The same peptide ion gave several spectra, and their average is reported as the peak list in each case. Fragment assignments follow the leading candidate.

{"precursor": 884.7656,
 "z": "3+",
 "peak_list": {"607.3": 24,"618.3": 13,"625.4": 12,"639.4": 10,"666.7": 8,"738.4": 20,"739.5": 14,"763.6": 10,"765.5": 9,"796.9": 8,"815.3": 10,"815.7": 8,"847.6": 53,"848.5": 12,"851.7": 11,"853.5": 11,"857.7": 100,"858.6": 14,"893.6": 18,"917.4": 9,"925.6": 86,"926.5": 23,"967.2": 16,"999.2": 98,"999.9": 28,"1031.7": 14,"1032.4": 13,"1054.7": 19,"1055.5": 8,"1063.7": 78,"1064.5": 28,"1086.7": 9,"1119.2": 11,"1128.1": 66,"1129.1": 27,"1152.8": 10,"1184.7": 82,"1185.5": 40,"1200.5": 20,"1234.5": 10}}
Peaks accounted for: [(618.3, "y5+"), (666.7, "y13++ or y19+++"), (796.9, "y15++"), (847.6, "y16++"), (917.4, "y8+"), (925.6, "y18++"), (999.2, "y19++"), (1032.4, "y9+"), (1063.7, "y20++"), (1128.1, "y21++"), (1184.7, "y22++"), (1234.5, "y23++")]
Rank 1: QGVLEEFGVTM[+15.9949]IGATADAIDKAEDR [almost certain, 99%]
PTMs: oxidation on M11
Formula: C112H182N30O42S
Explained intensity: 49%
Protein's organism: Escherichia coli
Order not fixed by the main ion series: Q1-G2, G8-V9, M11-A16, A18-D20, K21-R25

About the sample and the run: Origin (species): Escherichia coli. For these spectra the fragmentation method was CID. MS2 resolution: low (0.5 m/z tolerance).